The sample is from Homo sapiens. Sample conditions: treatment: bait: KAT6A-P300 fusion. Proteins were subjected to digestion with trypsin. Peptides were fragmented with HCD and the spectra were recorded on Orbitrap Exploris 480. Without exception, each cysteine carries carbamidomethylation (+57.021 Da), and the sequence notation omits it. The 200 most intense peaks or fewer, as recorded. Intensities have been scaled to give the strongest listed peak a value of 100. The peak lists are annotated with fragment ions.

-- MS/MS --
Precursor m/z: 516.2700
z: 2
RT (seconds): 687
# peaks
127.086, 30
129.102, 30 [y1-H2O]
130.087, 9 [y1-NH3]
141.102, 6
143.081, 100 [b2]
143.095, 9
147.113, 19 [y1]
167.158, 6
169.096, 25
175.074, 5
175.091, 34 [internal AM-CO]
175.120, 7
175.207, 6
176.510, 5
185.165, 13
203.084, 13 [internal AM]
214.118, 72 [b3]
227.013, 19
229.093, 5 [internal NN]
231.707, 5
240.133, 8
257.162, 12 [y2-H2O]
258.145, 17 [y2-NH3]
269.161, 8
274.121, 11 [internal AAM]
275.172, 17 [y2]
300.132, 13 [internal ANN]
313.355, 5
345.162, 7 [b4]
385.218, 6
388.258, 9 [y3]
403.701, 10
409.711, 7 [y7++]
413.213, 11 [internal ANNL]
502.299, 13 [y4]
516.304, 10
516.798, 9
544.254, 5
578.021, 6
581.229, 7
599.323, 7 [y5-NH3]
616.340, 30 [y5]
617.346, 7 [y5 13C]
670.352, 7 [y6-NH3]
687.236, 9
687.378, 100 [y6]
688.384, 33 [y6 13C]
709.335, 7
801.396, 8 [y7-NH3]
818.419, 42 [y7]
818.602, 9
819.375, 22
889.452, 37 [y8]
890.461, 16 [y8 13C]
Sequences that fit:
  AAAMANNLQK | 0.99
Modifications: none
Molecular formula: C42H74N14O14S
Error: +2.4 ppm
Share of listed intensity explained: 73%
Backbone bonds with an ion: 8 of 9
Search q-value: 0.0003
From protein: RNA-binding protein 39 (RBM39, Q14498)
Protein positions: 235-244
Species: Homo sapiens
Neutral mass: 1030.525 Da
Residues the ladder does not order: none